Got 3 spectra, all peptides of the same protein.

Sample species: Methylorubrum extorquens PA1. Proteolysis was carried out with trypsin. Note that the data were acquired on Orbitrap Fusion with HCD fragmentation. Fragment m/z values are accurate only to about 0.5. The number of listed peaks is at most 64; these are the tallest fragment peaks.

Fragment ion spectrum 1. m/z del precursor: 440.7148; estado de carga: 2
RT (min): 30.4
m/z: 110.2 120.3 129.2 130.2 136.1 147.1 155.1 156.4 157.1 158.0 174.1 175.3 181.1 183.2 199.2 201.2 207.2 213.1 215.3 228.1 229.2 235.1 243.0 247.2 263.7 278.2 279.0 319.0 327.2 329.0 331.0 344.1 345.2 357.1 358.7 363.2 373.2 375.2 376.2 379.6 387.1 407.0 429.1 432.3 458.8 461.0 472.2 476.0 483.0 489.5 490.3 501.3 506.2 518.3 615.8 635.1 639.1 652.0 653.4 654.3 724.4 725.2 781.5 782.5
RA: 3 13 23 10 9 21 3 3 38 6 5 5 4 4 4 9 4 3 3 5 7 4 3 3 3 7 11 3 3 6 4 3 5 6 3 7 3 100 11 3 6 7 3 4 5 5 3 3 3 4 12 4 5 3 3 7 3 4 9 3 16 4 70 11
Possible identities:
1. VGAYDPMK, probability 0.99
Assigned peaks: 375.2: y3, 781.5: y7, 157.1: b2, 129.2: a2 or y1-H2O, 147.1: y1, 724.4: y6, 490.3: y4, 376.2: y3 isotope, 782.5: y7 isotope, 653.4: y5, 136.1: imm Y, 278.2: y2, 228.1: b3, 506.2: b5, 472.2: y4-H2O, 373.2: b4-H2O, 654.3: y5 isotope

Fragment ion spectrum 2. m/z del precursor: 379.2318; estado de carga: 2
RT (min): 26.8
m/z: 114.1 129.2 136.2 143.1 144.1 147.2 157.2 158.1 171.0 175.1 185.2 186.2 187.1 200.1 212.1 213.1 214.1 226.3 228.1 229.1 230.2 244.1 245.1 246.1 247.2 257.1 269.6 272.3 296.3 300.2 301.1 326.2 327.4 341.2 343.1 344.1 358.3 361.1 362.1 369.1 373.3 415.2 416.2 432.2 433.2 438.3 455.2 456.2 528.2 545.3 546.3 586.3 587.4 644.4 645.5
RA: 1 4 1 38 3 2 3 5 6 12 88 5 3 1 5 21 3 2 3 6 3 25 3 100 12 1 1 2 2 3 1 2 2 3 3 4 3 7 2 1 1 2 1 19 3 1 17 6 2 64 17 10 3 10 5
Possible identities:
1. IVIADAR, probability 0.99
Assigned peaks: 246.1: y2, 185.2: a2, 545.3: y5, 213.1: b2, 432.2: y4, 546.3: y5 isotope, 175.1: y1, 644.4: y6, 361.1: y3, 229.1: y2-NH3, 645.5: y6 isotope, 158.1: y1-NH3, 344.1: y3-NH3, 228.1: y2-H2O, 433.2: y4 isotope, 343.1: y3-H2O, 362.1: y3 isotope

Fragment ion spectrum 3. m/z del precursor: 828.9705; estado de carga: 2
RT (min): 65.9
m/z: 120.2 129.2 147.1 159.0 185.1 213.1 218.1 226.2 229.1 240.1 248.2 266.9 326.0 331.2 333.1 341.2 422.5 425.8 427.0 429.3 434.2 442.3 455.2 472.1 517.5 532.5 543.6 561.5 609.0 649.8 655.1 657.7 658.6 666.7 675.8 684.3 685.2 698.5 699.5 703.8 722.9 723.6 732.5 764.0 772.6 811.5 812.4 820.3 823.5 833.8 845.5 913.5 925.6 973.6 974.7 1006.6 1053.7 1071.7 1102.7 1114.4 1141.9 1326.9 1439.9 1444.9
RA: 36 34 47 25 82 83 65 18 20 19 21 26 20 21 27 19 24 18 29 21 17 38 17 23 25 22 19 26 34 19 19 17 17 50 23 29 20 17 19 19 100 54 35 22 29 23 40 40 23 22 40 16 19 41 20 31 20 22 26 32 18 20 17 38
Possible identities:
1. IVLDNEKIQSWLAK, probability 0.99
Assigned peaks: 722.9: y12²⁺, 213.1: b2, 185.1: a2, 218.1: y2, 666.7: y11²⁺, 147.1: y1, 973.6: y8, 820.3: precursor-H2O²⁺, 845.5: y7, 812.4: b7, 1444.9: y12, 732.5: y6, 129.2: y1-H2O, 609.0: y10²⁺, 772.6: y13²⁺, 684.3: b6, 1102.7: y9, 517.5: y4, 159.0: imm W, 331.2: y3, 1053.7: b9, 1326.9: b11, 974.7: y8 isotope, 925.6: b8, 1439.9: b12

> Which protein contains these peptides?
Small ribosomal subunit protein bS16 (rpsP, A9W0G1).

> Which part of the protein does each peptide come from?
IVIADAR (20-26), VGAYDPMK (37-44), IVLDNEKIQSWLAK (52-65).

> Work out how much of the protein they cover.
Covered: 29 of 120 residues = 24%.